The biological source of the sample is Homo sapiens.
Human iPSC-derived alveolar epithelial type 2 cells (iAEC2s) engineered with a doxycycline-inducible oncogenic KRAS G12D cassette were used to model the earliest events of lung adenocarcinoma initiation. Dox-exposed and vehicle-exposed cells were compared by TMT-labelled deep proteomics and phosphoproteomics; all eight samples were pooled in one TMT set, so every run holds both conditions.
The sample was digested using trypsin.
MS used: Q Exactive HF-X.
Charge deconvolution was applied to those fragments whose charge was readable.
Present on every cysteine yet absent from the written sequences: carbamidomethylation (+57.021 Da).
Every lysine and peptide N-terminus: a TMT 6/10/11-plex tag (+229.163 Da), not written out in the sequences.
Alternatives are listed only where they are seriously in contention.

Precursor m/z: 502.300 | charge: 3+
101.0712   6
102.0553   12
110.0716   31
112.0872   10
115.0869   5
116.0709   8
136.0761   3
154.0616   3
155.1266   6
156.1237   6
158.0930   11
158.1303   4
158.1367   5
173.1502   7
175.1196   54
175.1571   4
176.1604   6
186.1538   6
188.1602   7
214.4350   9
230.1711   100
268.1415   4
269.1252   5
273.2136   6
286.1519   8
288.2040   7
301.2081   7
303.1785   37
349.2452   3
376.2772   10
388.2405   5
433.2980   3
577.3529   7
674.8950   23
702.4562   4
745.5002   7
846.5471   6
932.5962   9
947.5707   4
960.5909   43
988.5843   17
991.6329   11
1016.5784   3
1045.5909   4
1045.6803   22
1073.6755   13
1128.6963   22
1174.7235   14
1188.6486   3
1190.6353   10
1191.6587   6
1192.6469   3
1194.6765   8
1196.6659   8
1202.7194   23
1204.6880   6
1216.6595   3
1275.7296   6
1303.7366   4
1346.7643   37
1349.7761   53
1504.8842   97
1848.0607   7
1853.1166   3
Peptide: ASKTNLEQR (99%)
PTMs: only the fixed ones | Molecular formula: C58[13C]8H115N17[15N]2O20 | Intensity explained: 56% | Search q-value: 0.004 | Precursor neutral mass: 1503.878 Da | Cleavage: one end was not made by the enzyme
Assignments:
101.0712   6 "Imm-Q"
102.0553   12 "Imm-E"
110.0716   31 "?"
112.0872   10 "Imm-R-NH3"
115.0869   5 "?"
116.0709   8 "?"
136.0761   3 "?"
154.0616   3 "?"
155.1266   6 "?"
156.1237   6 "?"
158.0930   11 "y1-NH3"
158.1303   4 "?"
158.1367   5 "?"
173.1502   7 "?"
175.1196   54 "y1"
175.1571   4 "?"
176.1604   6 "?"
186.1538   6 "?"
188.1602   7 "?"
214.4350   9 "?"
230.1711   100 "tag ion"
268.1415   4 "?"
269.1252   5 "?"
273.2136   6 "a1"
286.1519   8 "y2-NH3"
288.2040   7 "?"
301.2081   7 "b1"
303.1785   37 "y2"
349.2452   3 "?"
376.2772   10 "?"
388.2405   5 "b2"
433.2980   3 "?"
577.3529   7 "?"
674.8950   23 "?"
702.4562   4 "?"
745.5002   7 "b3"
846.5471   6 "b4"
932.5962   9 "a5"
947.5707   4 "?"
960.5909   43 "b5"
988.5843   17 "?"
991.6329   11 "?"
1016.5784   3 "?"
1045.5909   4 "?"
1045.6803   22 "a6"
1073.6755   13 "b6"
1128.6963   22 "?"
1174.7235   14 "a7"
1188.6486   3 "?"
1190.6353   10 "?"
1191.6587   6 "?"
1192.6469   3 "?"
1194.6765   8 "?"
1196.6659   8 "?"
1202.7194   23 "b7"
1204.6880   6 "y8"
1216.6595   3 "?"
1275.7296   6 "?"
1303.7366   4 "?"
1346.7643   37 "?"
1349.7761   53 "?"
1504.8842   97 "precursor"
1848.0607   7 "?"
1853.1166   3 "?"